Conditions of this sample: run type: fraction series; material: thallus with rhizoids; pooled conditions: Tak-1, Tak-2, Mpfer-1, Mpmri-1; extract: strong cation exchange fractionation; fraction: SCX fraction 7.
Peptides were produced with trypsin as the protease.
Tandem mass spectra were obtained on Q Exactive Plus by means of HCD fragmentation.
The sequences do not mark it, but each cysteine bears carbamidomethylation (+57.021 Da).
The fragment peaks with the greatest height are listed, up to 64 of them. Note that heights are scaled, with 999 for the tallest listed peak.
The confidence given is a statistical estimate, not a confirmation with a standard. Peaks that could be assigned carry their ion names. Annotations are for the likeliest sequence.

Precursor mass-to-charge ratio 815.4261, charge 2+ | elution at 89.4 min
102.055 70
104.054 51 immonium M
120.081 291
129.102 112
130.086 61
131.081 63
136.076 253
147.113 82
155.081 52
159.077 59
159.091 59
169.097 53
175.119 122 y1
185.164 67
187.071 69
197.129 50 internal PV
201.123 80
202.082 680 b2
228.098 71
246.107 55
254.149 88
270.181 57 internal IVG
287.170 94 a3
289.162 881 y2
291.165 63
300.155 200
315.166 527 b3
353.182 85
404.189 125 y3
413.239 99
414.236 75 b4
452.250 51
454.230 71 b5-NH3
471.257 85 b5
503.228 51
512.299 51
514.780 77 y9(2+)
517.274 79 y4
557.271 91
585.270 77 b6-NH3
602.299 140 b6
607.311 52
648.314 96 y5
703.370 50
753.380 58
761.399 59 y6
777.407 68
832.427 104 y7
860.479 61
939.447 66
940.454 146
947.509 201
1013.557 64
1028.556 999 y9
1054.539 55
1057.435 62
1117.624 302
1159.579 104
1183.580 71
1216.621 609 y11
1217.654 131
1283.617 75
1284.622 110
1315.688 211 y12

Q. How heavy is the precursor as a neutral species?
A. It comes to 1628.838 Da, via (m/z − 1.00728) × 2.

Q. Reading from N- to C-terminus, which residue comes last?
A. Arginine, R.

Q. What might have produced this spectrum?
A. {"SNIVGMPVALMLN(deam)NR": "95%"}

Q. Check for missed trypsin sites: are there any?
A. None present.

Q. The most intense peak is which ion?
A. The annotation at m/z 1028.556 is y9, which stands for the last 9 residues (PVALMLNNR), charge 1+.

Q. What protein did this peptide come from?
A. Uncharacterized protein (AXG93_673s1540, A0A176WIM3), residues 174 to 188.